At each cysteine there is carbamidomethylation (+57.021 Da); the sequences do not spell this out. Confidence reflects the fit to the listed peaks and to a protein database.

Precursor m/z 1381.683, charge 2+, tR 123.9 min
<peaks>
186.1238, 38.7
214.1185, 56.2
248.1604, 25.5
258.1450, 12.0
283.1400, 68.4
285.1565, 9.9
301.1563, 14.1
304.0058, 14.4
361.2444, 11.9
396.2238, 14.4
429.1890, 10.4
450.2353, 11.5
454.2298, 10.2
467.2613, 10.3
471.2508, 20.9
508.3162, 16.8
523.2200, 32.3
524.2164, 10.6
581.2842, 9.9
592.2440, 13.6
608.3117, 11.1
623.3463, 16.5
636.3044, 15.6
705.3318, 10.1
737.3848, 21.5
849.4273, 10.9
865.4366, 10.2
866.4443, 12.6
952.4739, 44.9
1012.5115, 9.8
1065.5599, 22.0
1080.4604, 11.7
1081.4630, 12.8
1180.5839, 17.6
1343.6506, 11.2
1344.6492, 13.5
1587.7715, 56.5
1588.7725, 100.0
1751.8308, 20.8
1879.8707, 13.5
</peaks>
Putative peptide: NVSIGLGGWGAYPFYDISQNDFITK [almost certain, 99%]
Modifications: none | Calculated mass: 2761.3388 Da | Bond coverage: 14 of 24 | Protein match: Outer membrane protein (HCBAA847_0961, A0AAI8MM87) | Organism: Helicobacter cinaedi
Matched peaks:
mz,ion
248.1604,y2+
361.2444,y3+
508.3162,y4+
623.3463,y5+
737.3848,y6+
865.4366,y7+
952.4739,y8+
1065.5599,y9+
1180.5839,y10+
1343.6506,y11+
1587.7715,y13+
214.1185,b2+
471.2508,b5+
1012.5115,b11+
283.1400,b3-H2O+
396.2238,b4-H2O+
454.2298,b5-NH3+
866.4443,b9-H2O+
186.1238,a2+
258.1450,internal SIG
285.1565,internal GLGG
523.2200,internal PFYD
636.3044,internal PFYDI
1344.6492,y11+ M+1
1588.7725,y13+ M+1

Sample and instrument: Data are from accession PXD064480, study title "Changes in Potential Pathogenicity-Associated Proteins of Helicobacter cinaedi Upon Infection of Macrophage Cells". This sample is of Helicobacter cinaedi CCUG 18818 = ATCC BAA-847 origin. The sample: strain: ATCC BAA-847. The peptides come from proteins digested with trypsin. Data acquired on Q Exactive HF.